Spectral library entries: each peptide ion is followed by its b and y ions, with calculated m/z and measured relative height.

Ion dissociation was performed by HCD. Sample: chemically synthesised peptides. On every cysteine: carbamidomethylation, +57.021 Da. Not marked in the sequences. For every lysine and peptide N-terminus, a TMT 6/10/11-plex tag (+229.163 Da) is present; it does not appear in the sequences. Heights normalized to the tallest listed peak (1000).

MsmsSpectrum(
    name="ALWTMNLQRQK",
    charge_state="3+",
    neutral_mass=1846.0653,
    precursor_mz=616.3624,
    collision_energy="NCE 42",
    ions=[(301.207, 1000, "b1"), (330.721, 180, "y3^2+"), (376.276, 800, "y1"), (394.751, 40, "y4^2+"), (414.291, 770, "b2"), (451.293, 50, "y5^2+"), (504.334, 490, "y2"), (573.834, 80, "y7^2+"), (600.371, 450, "b3"), (624.358, 140, "y8^2+"), (660.435, 80, "y3"), (672.376, 50, "b9^2+"), (701.418, 560, "b4"), (717.398, 200, "y9^2+"), (773.940, 200, "y10^2+"), (788.494, 60, "y4"), (832.459, 210, "b5"), (946.502, 270, "b6"), (1015.621, 90, "y6"), (1059.586, 50, "b7"), (1146.661, 100, "y7"), (1247.709, 150, "y8"), (1433.788, 40, "y9")]
)

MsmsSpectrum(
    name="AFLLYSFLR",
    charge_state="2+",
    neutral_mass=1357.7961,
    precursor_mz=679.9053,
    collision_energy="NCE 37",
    ions=[(175.119, 950, "y1"), (288.203, 110, "y2"), (301.207, 540, "b1"), (435.271, 70, "y3"), (448.276, 490, "b2"), (522.303, 120, "y4"), (561.360, 740, "b3"), (674.444, 1000, "b4"), (685.367, 230, "y5"), (798.451, 290, "y6"), (837.507, 440, "b5"), (911.535, 260, "y7"), (924.539, 550, "b6"), (1058.603, 490, "y8"), (1071.608, 160, "b7"), (1184.692, 160, "b8")]
)

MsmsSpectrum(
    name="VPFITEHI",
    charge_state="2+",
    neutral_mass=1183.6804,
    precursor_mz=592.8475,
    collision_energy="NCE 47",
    ions=[(269.161, 320, "y2"), (329.239, 1000, "b1"), (398.203, 10, "y3"), (426.291, 110, "b2"), (499.251, 10, "y4"), (573.360, 570, "b3"), (686.444, 150, "b4"), (787.492, 50, "b5"), (916.534, 20, "b6")]
)

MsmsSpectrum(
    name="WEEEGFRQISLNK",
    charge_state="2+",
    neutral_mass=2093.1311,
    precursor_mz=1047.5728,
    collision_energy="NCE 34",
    ions=[(376.276, 1000, "y1"), (416.250, 440, "b1"), (490.319, 590, "y2"), (545.292, 440, "b2"), (603.403, 270, "y3"), (617.877, 70, "y8^2+"), (646.388, 790, "y9^2+"), (674.335, 410, "b3"), (690.435, 610, "y4"), (710.909, 590, "y10^2+"), (746.375, 160, "b10^2+"), (775.430, 780, "y11^2+"), (803.377, 480, "b4"), (803.519, 150, "y5"), (839.952, 130, "y12^2+"), (859.939, 330, "b12^2+"), (931.577, 350, "y6"), (1163.568, 180, "b7"), (1420.811, 120, "y10"), (1718.870, 70, "b12")]
)

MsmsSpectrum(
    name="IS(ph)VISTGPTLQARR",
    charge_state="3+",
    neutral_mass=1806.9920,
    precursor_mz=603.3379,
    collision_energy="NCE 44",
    ions=[(166.114, 10, "y2^2+"), (175.119, 1000, "y1"), (201.632, 20, "y3^2+"), (265.662, 30, "y4^2+"), (322.204, 60, "y5^2+"), (331.220, 30, "y2"), (343.254, 370, "b1"), (372.727, 20, "y6^2+"), (402.257, 70, "y3"), (421.254, 150, "y7^2+"), (449.764, 180, "y8^2+"), (500.288, 70, "y9^2+"), (510.253, 80, "b2"), (543.804, 90, "y10^2+"), (600.346, 80, "y11^2+"), (609.321, 60, "b3"), (649.881, 40, "y12^2+"), (722.405, 50, "b4"), (744.448, 40, "y6"), (841.500, 60, "y7"), (898.522, 60, "y8"), (999.569, 20, "y9"), (1086.601, 50, "y10"), (1199.686, 20, "y11")]
)

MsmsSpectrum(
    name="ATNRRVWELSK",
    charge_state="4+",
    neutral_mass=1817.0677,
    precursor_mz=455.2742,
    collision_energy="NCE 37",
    ions=[(232.158, 43, "y2^2+"), (276.838, 87, "b5^3+"), (301.207, 22, "b1"), (309.861, 22, "b6^3+"), (371.887, 43, "b7^3+"), (376.276, 326, "y1"), (402.255, 22, "b2"), (414.754, 43, "b5^2+"), (414.902, 370, "b8^3+"), (452.596, 65, "b9^3+"), (463.308, 1000, "y2"), (481.607, 43, "b10^3+"), (516.298, 43, "b3"), (557.328, 43, "b7^2+"), (573.845, 43, "y7^2+"), (576.392, 283, "y3"), (621.849, 65, "b8^2+"), (705.434, 65, "y4")]
)

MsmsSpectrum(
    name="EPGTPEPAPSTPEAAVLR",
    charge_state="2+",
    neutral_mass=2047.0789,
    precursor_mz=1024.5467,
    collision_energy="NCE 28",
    ions=[(175.119, 90, "y1"), (288.203, 30, "y2"), (359.213, 1000, "b1"), (387.271, 20, "y3"), (456.266, 20, "b2"), (458.309, 20, "y4"), (513.287, 60, "b3"), (520.790, 30, "y10^2+"), (529.346, 110, "y5"), (604.835, 60, "y12^2+"), (614.335, 480, "b4"), (717.883, 100, "y14^2+"), (755.441, 80, "y7"), (768.407, 20, "y15^2+"), (840.430, 260, "b6"), (845.444, 790, "y17^2+"), (856.489, 20, "y8"), (943.521, 10, "y9"), (1008.520, 140, "b8"), (1040.573, 190, "y10"), (1111.611, 20, "y11"), (1192.605, 20, "b10"), (1208.663, 300, "y12"), (1293.652, 40, "b11"), (1337.706, 20, "y13"), (1434.759, 260, "y14"), (1519.748, 20, "b13"), (1535.806, 10, "y15"), (1689.881, 210, "y17")]
)

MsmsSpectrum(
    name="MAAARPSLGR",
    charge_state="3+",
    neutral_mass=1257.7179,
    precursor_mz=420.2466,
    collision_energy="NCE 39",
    ions=[(175.119, 290, "y1"), (232.140, 70, "y2"), (265.158, 100, "y5^2+"), (343.209, 30, "y6^2+"), (345.224, 100, "y3"), (361.211, 190, "b1"), (365.715, 180, "b5^2+"), (378.727, 20, "y7^2+"), (414.242, 90, "b6^2+"), (432.257, 720, "y4"), (449.764, 180, "y9^2+"), (457.758, 150, "b7^2+"), (503.285, 580, "b3"), (514.300, 30, "b8^2+"), (529.309, 1000, "y5"), (542.810, 130, "b9^2+"), (574.322, 220, "b4"), (685.410, 50, "y6")]
)

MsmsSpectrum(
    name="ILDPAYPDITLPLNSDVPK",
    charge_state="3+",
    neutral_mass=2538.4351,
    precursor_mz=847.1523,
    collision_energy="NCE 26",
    ions=[(376.276, 118, "y1"), (473.328, 765, "y2"), (549.821, 529, "y8^2+"), (571.365, 118, "b3"), (572.397, 177, "y3"), (606.363, 118, "y9^2+"), (687.424, 118, "y4"), (739.455, 118, "b5"), (774.456, 118, "y5"), (888.499, 177, "y6"), (902.518, 1000, "b6"), (1098.636, 941, "y8"), (1114.598, 118, "b8"), (1227.682, 59, "b9"), (1328.730, 59, "b10"), (1441.814, 294, "b11")]
)

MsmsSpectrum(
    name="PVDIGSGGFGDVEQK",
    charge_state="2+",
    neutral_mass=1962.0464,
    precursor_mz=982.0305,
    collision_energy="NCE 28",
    ions=[(327.223, 20, "b1"), (376.276, 270, "y1"), (426.291, 200, "b2"), (504.334, 270, "y2"), (541.318, 1000, "b3"), (633.377, 170, "y3"), (654.402, 200, "b4"), (711.424, 130, "b5"), (732.445, 400, "y4"), (798.456, 100, "b6"), (847.472, 50, "y5"), (855.477, 60, "b7"), (904.494, 140, "y6"), (912.499, 60, "b8"), (1051.562, 60, "y7"), (1059.567, 90, "b9"), (1108.584, 80, "y8"), (1116.589, 40, "b10"), (1165.605, 130, "y9"), (1231.616, 320, "b11"), (1252.637, 100, "y10"), (1309.659, 350, "y11"), (1330.684, 70, "b12"), (1422.743, 360, "y12"), (1459.727, 120, "b13"), (1537.770, 130, "y13"), (1587.785, 60, "b14"), (1636.838, 20, "y14")]
)

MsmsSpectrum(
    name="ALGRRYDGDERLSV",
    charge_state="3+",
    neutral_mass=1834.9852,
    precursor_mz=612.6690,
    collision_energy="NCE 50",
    ions=[(118.086, 290, "y1"), (205.118, 400, "y2"), (301.207, 1000, "b1"), (314.211, 90, "b4^2+"), (392.261, 100, "b5^2+"), (414.291, 520, "b2"), (471.313, 410, "b3"), (473.793, 130, "b6^2+"), (474.303, 400, "y4"), (531.306, 380, "b7^2+"), (559.817, 240, "b8^2+"), (617.331, 230, "b9^2+"), (627.414, 150, "b4"), (681.852, 230, "b10^2+"), (775.394, 330, "y7")]
)

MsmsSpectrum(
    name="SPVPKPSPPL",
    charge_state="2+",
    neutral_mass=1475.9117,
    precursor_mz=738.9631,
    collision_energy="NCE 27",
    ions=[(229.155, 50, "y2"), (317.202, 810, "b1"), (326.207, 900, "y3"), (482.805, 80, "y7^2+"), (484.321, 460, "b5^2+"), (510.292, 140, "y5"), (513.323, 550, "b3"), (532.847, 50, "b6^2+"), (576.363, 1000, "b7^2+"), (580.866, 230, "y9^2+"), (610.376, 40, "b4"), (624.889, 110, "b8^2+"), (964.603, 420, "y7"), (967.634, 170, "b5"), (1151.719, 320, "b7"), (1160.724, 410, "y9"), (1248.772, 30, "b8")]
)